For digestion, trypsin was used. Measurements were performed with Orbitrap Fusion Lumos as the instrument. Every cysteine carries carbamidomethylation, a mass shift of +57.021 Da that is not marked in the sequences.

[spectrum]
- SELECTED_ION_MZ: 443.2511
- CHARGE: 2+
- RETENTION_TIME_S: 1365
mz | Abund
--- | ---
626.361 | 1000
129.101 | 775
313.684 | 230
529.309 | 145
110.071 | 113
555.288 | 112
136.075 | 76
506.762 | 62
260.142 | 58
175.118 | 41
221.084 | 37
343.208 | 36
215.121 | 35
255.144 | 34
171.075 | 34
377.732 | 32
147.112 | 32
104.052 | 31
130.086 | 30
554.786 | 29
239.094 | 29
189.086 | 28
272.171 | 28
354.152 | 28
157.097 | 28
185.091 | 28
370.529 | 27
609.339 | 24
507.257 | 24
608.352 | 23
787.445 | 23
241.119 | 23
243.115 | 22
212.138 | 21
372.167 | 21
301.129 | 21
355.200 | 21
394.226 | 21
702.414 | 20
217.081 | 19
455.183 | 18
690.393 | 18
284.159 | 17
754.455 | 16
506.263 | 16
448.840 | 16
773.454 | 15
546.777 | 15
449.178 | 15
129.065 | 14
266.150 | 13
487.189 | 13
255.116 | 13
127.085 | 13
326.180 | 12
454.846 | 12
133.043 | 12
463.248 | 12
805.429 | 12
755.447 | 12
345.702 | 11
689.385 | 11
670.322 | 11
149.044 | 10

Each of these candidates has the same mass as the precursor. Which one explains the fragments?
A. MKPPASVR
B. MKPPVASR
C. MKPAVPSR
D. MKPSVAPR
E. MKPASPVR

Choice D (MKPSVAPR).

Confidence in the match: high, 99%
Assigned peaks: 104.052 (Imm-M); 157.097 (int PS-CO); 175.118 (y(1)); 185.091 (int PS); 243.115 (b(2)-NH3); 255.144 (y(2)-NH3); 260.142 (b(2)); 266.150 (int PSV-H2O); 272.171 (y(2)); 284.159 (int PSV); 313.684 (y(6)++); 326.180 (y(3)-NH3); 343.208 (y(3)); 377.732 (y(7)++); 529.309 (y(5)); 608.352 (y(6)-H2O); 609.339 (y(6)-NH3); 626.361 (y(6)); 754.455 (y(7))